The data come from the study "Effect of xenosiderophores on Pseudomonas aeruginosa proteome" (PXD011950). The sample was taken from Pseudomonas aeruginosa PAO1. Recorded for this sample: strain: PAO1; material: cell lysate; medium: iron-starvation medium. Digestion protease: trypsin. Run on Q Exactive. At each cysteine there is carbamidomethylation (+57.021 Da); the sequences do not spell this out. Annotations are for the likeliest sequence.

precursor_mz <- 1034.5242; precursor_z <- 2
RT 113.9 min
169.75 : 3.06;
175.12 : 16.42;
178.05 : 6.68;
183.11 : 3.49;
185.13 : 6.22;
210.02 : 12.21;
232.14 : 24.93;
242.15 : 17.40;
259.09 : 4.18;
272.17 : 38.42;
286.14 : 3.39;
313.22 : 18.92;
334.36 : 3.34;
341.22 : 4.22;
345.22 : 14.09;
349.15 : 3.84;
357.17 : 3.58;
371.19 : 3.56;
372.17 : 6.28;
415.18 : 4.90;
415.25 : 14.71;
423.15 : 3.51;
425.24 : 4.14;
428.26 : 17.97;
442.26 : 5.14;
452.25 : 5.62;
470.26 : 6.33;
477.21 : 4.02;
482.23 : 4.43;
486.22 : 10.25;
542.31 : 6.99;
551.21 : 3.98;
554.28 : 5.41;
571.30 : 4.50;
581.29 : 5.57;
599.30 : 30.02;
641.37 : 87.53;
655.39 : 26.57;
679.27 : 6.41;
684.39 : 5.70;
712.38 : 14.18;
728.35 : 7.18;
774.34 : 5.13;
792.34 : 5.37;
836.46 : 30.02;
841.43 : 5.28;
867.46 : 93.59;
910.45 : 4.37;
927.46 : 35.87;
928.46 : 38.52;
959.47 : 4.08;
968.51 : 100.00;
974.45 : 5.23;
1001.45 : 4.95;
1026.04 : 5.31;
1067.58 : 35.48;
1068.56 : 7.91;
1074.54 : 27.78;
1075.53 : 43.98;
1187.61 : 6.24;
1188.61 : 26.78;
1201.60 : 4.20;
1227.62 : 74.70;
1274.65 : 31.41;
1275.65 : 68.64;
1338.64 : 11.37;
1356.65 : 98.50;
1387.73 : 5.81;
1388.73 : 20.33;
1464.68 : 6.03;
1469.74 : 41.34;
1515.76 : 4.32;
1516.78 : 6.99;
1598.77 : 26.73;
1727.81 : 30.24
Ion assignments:
  175.12 y1 +R
  272.17 y2 +P
  428.26 y4 +GV
  542.31 y5 +N
  655.39 y6 +L
  867.46 y8 +PD
  968.51 y9 +T
  1067.58 y10 +V
  1227.62 y11 +C
  1356.65 y12 +E
  1469.74 y13 +I
  1598.77 y14 +E
  1727.81 y15 +E
  185.13 b2 +LA
  242.15 b3 +G
  341.22 b4 +V
  470.26 b5 +E
  599.30 b6 +E
  712.38 b7 +I
  841.43 b8 +E
  1001.45 b9 +C
  1338.64 y12-H2O
  452.25 b5-H2O
  581.29 b6-H2O
  313.22 a4
  442.26 a5
  571.30 a6
  684.39 a7
  259.09 int(EE)
  286.14 int(GVE)
  357.17 int(AGVE)
  372.17 int(EEI)
  415.18 int(GVEE)
Top hit: LAGVEEIECVTPDLNGVPR
Chance of being right: 0.99
Mods: only the fixed ones
Molecular formula: C88H146N24O31S
Theoretical neutral mass: 2067.0307 Da
Error: +1.5 ppm
Intensity explained: 56%
Bonds covered: 15 of 18
From protein: GS catalytic domain-containing protein (ALP65_03404, A0A3M5EFU7)
Taxon: Pseudomonas aeruginosa
Observed mass: 2067.034 Da
Order taken from the database: L1-A2, P12-D13, G16-V17